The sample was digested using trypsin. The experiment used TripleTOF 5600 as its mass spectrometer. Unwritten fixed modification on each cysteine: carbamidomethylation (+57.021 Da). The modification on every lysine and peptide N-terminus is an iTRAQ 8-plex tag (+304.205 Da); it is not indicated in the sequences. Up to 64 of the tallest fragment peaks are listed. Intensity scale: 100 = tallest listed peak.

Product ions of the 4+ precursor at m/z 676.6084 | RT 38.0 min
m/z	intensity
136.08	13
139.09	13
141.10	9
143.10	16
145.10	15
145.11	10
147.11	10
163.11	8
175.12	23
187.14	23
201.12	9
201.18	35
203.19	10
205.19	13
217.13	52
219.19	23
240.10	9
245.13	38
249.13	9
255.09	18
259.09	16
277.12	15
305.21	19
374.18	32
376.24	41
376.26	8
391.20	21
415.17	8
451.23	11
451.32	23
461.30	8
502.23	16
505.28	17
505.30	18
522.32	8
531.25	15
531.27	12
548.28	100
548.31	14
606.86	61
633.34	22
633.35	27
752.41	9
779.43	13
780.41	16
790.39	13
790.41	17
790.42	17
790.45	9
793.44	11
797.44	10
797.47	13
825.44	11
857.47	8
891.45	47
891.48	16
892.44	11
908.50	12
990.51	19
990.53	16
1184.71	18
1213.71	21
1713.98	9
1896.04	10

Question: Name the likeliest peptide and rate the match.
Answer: AEQFKPFEQVTLEPFER (confidence 99%)

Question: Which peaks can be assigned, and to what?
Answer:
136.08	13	unassigned
139.09	13	unassigned
141.10	9	unassigned
143.10	16	unassigned
145.10	15	unassigned
145.11	10	unassigned
147.11	10	unassigned
163.11	8	unassigned
175.12	23	y(1)
187.14	23	unassigned
201.12	9	unassigned
201.18	35	unassigned
203.19	10	unassigned
205.19	13	unassigned
217.13	52	unassigned
219.19	23	unassigned
240.10	9	unassigned
245.13	38	unassigned
249.13	9	unassigned
255.09	18	unassigned
259.09	16	unassigned
277.12	15	unassigned
305.21	19	whole tag
374.18	32	unassigned
376.24	41	b(1)
376.26	8	unassigned
391.20	21	unassigned
415.17	8	unassigned
451.23	11	y(3)
451.32	23	unassigned
461.30	8	unassigned
502.23	16	internal-PFEQ
505.28	17	unassigned
505.30	18	unassigned
522.32	8	unassigned
531.25	15	y(4)-17
531.27	12	unassigned
548.28	100	y(4)
548.31	14	unassigned
606.86	61	b(5)^2+
633.34	22	unassigned
633.35	27	b(3)
752.41	9	unassigned
779.43	13	unassigned
780.41	16	b(4)
790.39	13	unassigned
790.41	17	y(6)
790.42	17	unassigned
790.45	9	unassigned
793.44	11	b(8)^2+
797.44	10	unassigned
797.47	13	unassigned
825.44	11	unassigned
857.47	8	b(9)^2+
891.45	47	y(7)
891.48	16	unassigned
892.44	11	unassigned
908.50	12	unassigned
990.51	19	unassigned
990.53	16	y(8)
1184.71	18	unassigned
1213.71	21	unassigned
1713.98	9	unassigned
1896.04	10	b(11)-18

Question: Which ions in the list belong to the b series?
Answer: b1, b3, b4, b5, b8 and b9.

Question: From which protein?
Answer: Mediator of RNA polymerase II transcription subunit 36a (Ahy_A05g021934, A0A445CYZ8), residues 267 to 283 (shared; other genes: 2).

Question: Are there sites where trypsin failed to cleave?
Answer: No missed sites.